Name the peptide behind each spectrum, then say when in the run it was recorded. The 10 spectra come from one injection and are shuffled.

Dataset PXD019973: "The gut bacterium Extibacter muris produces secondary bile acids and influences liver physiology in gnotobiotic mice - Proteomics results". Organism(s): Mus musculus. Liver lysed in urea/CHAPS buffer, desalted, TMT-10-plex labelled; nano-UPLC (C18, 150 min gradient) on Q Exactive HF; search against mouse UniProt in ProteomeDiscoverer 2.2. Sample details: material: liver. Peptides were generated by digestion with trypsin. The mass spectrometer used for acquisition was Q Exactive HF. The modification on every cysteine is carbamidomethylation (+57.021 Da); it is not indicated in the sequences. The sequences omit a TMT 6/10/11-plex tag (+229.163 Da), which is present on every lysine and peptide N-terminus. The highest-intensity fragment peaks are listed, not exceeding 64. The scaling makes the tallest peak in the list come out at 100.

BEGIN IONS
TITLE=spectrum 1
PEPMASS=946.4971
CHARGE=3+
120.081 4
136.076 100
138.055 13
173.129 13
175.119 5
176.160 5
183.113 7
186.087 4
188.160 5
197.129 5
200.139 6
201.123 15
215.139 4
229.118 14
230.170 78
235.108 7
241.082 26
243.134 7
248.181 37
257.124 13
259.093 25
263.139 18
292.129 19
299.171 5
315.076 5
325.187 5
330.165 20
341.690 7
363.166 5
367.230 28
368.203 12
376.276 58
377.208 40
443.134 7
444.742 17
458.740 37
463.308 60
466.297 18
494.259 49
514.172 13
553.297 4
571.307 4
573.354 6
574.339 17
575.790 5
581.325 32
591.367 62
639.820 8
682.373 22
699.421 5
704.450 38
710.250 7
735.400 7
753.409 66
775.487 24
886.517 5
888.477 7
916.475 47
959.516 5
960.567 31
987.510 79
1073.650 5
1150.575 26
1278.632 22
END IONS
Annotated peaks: y1 = 376.276, y2 = 463.308, y3 = 591.367, y4 = 704.450, y5 = 775.487, y7 = 960.567, y8 = 1073.650, b1 = 367.230, b2 = 466.297, b3 = 581.325, b4 = 682.373, b4 2+ = 341.690, b5 = 753.409, b5 2+ = 377.208, b6 = 916.475, b6 2+ = 458.740, b7 = 987.510, b7 2+ = 494.259, b8 = 1150.575, b8 2+ = 575.790, b9 = 1278.632, b9 2+ = 639.820, y3-H2O = 573.354, y3-NH3 = 574.339, y6-NH3 = 886.517, b5-H2O = 735.400, b5-H2O 2+ = 368.203, a6 = 888.477, a7 = 959.516, internal GQ = 186.087, internal VE-CO = 201.123, internal EI-CO = 215.139, internal VE = 229.118, internal AY = 235.108, internal EE-H2O = 241.082, internal EI = 243.134, internal GQA = 257.124, internal EE = 259.093, internal YQ = 292.129, internal IGQ = 299.171, internal AYQ = 363.166, imm(Y) = 136.076, cleaved tag = 230.170
Best hit: HVDTAYAYQVEEEIGQAIQSK
Certainty: 99%
tR = 97.9 min

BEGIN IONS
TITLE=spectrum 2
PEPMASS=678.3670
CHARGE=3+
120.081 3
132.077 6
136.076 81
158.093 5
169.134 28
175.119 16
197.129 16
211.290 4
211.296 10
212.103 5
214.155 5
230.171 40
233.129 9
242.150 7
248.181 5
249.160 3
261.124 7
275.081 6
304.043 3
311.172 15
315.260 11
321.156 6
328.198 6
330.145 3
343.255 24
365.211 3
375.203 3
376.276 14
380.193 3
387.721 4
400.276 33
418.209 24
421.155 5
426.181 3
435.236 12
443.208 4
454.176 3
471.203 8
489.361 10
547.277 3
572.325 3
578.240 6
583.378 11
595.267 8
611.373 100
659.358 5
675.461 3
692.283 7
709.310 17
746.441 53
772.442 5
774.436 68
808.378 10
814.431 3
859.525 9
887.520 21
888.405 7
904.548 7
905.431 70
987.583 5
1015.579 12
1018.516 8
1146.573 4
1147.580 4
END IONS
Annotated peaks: y1 = 175.119, y3 = 435.236, y4 = 595.267, y5 = 709.310, y6 = 808.378, y7 = 905.431, y8 = 1018.516, y9 = 1146.573, b1 = 343.255, b2 = 400.276, b4 = 611.373, b5 = 774.436, b6 = 887.520, b7 = 1015.579, y1-NH3 = 158.093, y2-NH3 = 321.156, y3-NH3 = 418.209, y4-NH3 = 578.240, y5-NH3 = 692.283, y7-NH3 = 888.405, a1 = 315.260, a4 = 583.378, a5 = 746.441, a6 = 859.525, a7 = 987.583, internal PV-CO = 169.134, internal PV = 197.129, internal PN = 212.103, internal LQ-CO = 214.155, internal PY-CO = 233.129, internal LQ = 242.150, internal PY = 261.124, internal NC = 275.081, internal PVN = 311.172, internal CPY = 421.155, internal PVNC = 471.203, imm(Y) = 136.076, cleaved tag = 230.171, y9 isotope = 1147.580
Best hit: LGPNYLQIPVNCPYR
Certainty: 99%
tR = 84.1 min

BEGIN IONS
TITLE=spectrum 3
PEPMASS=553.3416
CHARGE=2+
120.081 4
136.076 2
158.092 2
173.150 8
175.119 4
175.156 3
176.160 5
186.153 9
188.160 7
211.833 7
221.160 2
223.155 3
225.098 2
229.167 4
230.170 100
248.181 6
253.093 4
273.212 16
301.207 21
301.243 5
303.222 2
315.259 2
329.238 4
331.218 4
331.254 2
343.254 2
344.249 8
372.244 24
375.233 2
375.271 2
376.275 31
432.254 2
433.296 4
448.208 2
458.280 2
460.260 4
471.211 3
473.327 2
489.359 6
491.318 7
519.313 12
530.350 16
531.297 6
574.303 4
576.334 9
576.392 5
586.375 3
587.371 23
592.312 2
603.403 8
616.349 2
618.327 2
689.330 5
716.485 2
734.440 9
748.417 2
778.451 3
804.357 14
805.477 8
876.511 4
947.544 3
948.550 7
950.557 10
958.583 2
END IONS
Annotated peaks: y1 = 376.275, y2 = 433.296, y3 = 530.350, y4 = 587.371, y5 = 734.440, y6 = 805.477, b1 = 301.207, b2 = 372.244, b3 = 519.313, b4 = 576.334, a1 = 273.212, a2 = 344.249, a3 = 491.318, imm(F) = 120.081, cleaved tag = 230.170
Best hit: AAFGPGK
Certainty: 99%
tR = 46.0 min

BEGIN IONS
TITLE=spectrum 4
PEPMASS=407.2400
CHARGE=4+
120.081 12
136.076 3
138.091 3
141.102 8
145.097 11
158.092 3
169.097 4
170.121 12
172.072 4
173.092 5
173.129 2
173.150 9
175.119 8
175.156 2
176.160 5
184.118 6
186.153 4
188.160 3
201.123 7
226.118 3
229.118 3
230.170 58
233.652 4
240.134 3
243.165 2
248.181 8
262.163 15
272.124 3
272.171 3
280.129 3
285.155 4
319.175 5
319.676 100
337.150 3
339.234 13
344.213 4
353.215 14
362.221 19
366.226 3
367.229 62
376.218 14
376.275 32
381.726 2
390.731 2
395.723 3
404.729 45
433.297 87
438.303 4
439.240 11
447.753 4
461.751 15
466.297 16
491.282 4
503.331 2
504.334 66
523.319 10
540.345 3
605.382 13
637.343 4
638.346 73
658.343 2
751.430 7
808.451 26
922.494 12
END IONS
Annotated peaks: y1 = 376.275, y2 = 433.297, y3 = 504.334, y4 = 605.382, b1 = 367.229, b1 2+ = 184.118, b2 = 466.297, b2 2+ = 233.652, b3 = 523.319, b3 2+ = 262.163, b4 = 638.346, b4 2+ = 319.676, b5 = 751.430, b5 2+ = 376.218, b6 = 808.451, b6 2+ = 404.729, b7 = 922.494, b7 2+ = 461.751, y5-NH3 2+ = 344.213, b6-H2O 2+ = 395.723, a1 = 339.234, a2 = 438.303, internal TA-CO = 145.097, internal GN = 172.072, internal TA = 173.092, internal VT-CO = 173.129, internal VT = 201.123, internal DL = 229.118, internal VGD = 272.124, internal LGN = 285.155, cleaved tag = 230.170
Best hit: HVGDLGNVTAGK
Certainty: 99%
tR = 48.8 min

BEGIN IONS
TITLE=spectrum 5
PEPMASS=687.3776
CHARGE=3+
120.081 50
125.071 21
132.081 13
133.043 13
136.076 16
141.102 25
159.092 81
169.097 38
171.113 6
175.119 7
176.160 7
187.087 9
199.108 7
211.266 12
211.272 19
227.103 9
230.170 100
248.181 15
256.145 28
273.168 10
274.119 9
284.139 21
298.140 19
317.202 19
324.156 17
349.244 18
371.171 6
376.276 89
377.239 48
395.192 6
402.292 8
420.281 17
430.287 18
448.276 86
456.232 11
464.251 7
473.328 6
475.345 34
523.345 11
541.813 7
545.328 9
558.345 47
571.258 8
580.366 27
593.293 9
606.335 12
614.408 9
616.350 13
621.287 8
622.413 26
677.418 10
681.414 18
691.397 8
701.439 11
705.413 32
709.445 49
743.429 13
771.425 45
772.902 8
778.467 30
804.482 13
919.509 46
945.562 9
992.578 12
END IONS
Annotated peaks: y1 = 376.276, y2 = 475.345, y3 = 622.413, y4 = 709.445, y6 = 992.578, b1 = 377.239, b2 = 448.276, b3 = 545.328, b5 = 771.425, a1 = 349.244, a2 = 420.281, a5 = 743.429, internal EPA = 298.140, internal PPE = 324.156, internal PWS = 371.171, internal APPE = 395.192, internal PPEPAE = 621.287, imm(F) = 120.081, imm(W) = 159.092, cleaved tag = 230.170
Best hit: FAPPEPAEPWSFVK
Certainty: 99%
tR = 95.7 min

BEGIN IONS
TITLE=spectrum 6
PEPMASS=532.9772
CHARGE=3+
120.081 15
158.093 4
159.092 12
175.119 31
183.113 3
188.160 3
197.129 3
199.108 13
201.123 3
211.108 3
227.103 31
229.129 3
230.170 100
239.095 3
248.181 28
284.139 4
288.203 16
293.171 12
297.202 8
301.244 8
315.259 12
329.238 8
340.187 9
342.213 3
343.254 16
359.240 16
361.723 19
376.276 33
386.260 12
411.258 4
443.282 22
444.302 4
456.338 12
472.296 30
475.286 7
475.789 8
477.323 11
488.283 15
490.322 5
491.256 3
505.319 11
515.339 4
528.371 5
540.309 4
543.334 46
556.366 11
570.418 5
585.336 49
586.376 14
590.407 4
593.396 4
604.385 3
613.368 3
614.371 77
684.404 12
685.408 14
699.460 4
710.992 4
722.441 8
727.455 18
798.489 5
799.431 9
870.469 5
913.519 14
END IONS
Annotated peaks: y1 = 175.119, y3 = 359.240, y4 = 488.283, y5 = 585.336, y5 2+ = 293.171, y6 = 684.404, y7 = 799.431, y8 = 870.469, b1 = 343.254, b2 = 472.296, b3 = 543.334, b4 = 614.371, b5 = 727.455, b6 = 798.489, b7 = 913.519, y1-NH3 = 158.093, y2-NH3 = 229.129, y3-NH3 = 342.213, a1 = 315.259, a2 = 444.302, a3 = 515.339, a4 = 586.376, a5 = 699.460, internal VP = 197.129, internal PE-CO = 199.108, internal PE = 227.103, internal PEL = 340.187, cleaved tag = 230.170
Best hit: LEAALADVPELAR
Certainty: 99%
tR = 91.5 min

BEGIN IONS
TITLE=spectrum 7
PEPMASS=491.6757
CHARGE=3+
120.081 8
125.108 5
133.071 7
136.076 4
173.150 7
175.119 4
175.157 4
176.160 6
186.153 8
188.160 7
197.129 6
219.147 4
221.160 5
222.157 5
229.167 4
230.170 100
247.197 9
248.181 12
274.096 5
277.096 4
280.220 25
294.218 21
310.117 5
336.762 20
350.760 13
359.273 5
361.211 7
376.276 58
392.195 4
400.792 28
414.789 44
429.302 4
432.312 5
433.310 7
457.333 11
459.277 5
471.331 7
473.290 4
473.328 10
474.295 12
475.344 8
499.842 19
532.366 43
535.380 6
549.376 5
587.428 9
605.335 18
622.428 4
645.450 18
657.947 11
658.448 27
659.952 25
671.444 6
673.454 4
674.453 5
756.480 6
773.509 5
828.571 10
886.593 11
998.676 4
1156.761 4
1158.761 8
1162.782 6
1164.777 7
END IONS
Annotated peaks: y1 = 376.276, y2 = 475.344, y3 = 532.366, y4 = 645.450, y5 = 773.509, y6 = 886.593, b1 = 587.428, b1 2+ = 294.218, b2 2+ = 350.760, b3 = 828.571, b3 2+ = 414.789, b4 2+ = 471.331, b5 = 998.676, b5 2+ = 499.842, b6 2+ = 549.376, y2-H2O = 457.333, y5-NH3 = 756.480, cleaved tag = 230.170
Best hit: KLQIGVK
Certainty: 99%
tR = 53.6 min

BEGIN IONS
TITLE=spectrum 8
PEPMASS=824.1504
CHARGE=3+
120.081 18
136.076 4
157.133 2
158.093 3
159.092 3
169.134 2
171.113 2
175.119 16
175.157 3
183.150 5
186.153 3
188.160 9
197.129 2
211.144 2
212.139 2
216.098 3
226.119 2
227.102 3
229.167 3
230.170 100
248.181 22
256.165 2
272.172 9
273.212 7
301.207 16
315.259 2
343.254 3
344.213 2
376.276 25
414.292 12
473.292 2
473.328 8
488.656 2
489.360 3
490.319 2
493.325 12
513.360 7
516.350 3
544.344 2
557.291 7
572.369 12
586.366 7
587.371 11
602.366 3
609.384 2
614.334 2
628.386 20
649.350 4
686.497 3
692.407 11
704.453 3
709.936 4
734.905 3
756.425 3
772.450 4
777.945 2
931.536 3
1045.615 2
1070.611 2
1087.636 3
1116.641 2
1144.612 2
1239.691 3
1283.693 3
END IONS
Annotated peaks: y1 = 175.119, y2 = 272.172, y9 = 1087.636, b1 = 301.207, b2 = 414.292, b3 = 513.360, b4 = 628.386, b5 2+ = 493.325, b6 2+ = 586.366, b8 2+ = 692.407, y1-NH3 = 158.093, y5-NH3 = 609.384, y9-NH3 = 1070.611, a1 = 273.212, internal DKWP = 756.425, imm(F) = 120.081, imm(W) = 159.092, cleaved tag = 230.170
Best hit: ALVDKWPDFNTVVVRPR
Certainty: 99%
tR = 80.2 min

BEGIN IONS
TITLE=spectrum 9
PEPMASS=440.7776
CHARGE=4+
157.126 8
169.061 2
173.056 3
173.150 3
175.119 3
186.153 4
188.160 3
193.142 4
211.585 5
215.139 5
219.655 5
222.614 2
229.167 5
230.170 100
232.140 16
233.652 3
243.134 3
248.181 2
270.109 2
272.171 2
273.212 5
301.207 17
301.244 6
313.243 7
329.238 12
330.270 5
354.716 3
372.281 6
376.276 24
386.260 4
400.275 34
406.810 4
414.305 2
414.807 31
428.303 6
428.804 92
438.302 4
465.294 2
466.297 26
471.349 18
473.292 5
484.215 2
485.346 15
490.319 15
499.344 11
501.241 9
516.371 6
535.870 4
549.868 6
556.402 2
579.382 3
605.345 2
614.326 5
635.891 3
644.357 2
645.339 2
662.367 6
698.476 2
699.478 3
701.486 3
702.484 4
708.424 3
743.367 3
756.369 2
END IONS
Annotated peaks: y1 = 376.276, y2 = 490.319, y3 = 605.345, y4 = 662.367, b1 = 301.207, b2 = 400.275, b3 = 499.344, b4 2+ = 428.804, b5 2+ = 485.346, b6 2+ = 549.868, b8 2+ = 635.891, y2-NH3 = 473.292, y4-H2O = 644.357, y4-NH3 = 645.339, a1 = 273.212, a2 = 372.281, a3 = 471.349, internal GD = 173.056, internal LE-CO = 215.139, internal LE = 243.134, internal VVK = 556.402, cleaved tag = 230.170
Best hit: AVVKLEGDNK
Certainty: 99%
Probable co-eluting peptide: VHIEIGPDGR (3+, m/z 441.25): y1 = 175.119, y2 = 232.140, b2 = 466.297, y5 = 501.241, b3 = 579.382, y6 = 614.326, b4 = 708.424, y7 = 743.367
tR = 49.5 min

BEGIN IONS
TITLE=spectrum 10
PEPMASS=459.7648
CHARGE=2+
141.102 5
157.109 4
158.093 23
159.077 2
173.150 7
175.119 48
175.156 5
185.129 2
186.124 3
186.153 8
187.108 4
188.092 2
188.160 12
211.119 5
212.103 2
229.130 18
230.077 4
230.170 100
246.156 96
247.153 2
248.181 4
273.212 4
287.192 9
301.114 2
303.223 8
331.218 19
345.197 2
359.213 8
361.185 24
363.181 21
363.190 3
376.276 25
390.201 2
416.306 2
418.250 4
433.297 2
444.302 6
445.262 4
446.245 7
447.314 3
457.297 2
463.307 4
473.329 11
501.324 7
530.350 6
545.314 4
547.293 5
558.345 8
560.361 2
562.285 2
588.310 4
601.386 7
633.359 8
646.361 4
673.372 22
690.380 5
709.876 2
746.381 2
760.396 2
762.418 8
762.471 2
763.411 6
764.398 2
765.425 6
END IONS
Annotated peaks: y1 = 175.119, y2 = 246.156, y3 = 361.185, y6 = 588.310, b1 = 331.218, b2 = 444.302, b3 = 501.324, b4 = 558.345, b5 = 673.372, y1-H2O = 157.109, y1-NH3 = 158.093, y2-NH3 = 229.130, a1 = 303.223, a2 = 416.306, a3 = 473.329, a4 = 530.350, internal GGD = 230.077, internal GGDA = 301.114, cleaved tag = 230.170
Best hit: TLGGDAR
Certainty: 99%
tR = 24.8 min